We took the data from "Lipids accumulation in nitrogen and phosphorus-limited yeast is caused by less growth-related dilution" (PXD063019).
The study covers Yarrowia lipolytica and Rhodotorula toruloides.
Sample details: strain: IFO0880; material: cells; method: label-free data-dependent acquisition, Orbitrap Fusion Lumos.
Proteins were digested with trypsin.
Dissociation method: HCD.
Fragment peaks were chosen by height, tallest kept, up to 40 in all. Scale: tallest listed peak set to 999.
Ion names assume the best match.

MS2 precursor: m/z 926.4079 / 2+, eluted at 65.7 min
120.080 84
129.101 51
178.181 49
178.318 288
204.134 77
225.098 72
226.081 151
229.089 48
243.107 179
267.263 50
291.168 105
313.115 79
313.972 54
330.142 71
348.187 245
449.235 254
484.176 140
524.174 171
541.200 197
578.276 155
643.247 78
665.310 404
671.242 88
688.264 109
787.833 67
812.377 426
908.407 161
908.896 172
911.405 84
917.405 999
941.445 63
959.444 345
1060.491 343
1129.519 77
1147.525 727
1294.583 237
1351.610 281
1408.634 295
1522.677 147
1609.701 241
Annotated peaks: 204.134: y(2), 291.168: y(3), 348.187: y(4), 449.235: y(5), 578.276: y(6), 665.310: y(7), 812.377: y(8), 959.444: y(9), 1060.491: y(10), 1147.525: y(11), 1294.583: y(12), 1351.610: y(13), 1408.634: y(14), 1522.677: y(15), 1609.701: y(16), 243.107: b(2), 330.142: b(3), 129.101: y(1)-18, 1129.519: y(11)-18, 225.098: b(2)-18, 226.081: b(2)-17, 313.115: b(3)-17, 484.176: b(5)-17, 541.200: b(6)-17, 688.264: b(7)-17, 917.405: p-18^2, 120.080: imm. F
Assignment: QNSNGGFSTFFSETGSGK
Confidence in the match: 99%
Theoretical neutral mass: 1850.8071 Da; Mass error: -3.2 ppm; Explained intensity: 83%; Cleavages seen: 15 of 17; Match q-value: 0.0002; Precursor neutral mass: 1850.801 Da